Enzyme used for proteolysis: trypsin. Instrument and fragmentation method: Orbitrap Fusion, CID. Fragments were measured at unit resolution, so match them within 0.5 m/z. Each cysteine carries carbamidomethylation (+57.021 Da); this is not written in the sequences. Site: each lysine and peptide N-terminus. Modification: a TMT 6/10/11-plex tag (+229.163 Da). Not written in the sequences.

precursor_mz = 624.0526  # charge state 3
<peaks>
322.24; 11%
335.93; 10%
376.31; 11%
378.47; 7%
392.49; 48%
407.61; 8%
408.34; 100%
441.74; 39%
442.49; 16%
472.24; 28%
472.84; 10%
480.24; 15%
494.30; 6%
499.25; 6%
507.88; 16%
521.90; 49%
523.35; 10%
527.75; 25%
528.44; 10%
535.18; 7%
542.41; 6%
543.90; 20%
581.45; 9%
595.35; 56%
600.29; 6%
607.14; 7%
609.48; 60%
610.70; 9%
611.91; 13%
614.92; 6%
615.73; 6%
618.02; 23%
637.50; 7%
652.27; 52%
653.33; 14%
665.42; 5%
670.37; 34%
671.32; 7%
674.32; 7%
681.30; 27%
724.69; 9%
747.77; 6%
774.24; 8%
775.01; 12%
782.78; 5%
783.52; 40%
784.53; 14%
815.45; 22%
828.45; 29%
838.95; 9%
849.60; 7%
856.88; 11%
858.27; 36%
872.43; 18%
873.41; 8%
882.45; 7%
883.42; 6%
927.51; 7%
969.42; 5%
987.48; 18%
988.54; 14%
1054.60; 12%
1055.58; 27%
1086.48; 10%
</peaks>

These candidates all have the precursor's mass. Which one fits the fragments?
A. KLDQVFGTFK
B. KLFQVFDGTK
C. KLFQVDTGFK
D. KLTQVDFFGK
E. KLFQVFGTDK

Candidate A.

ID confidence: 0.99
Fragment matches: 376.31 (y(1)), 408.34 (b(3)++), 472.24 (b(4)++), 521.90 (b(5)++), 523.35 (y(2)), 528.44 (y(7)++), 595.35 (b(6)++), 614.92 (b(7)-H2O++), 618.02 (precursor-H2O+++), 665.42 (b(8)-H2O++), 674.32 (b(8)++), 681.30 (y(4)), 815.45 (b(3)), 828.45 (y(5)), 927.51 (y(6)), 1055.58 (y(7))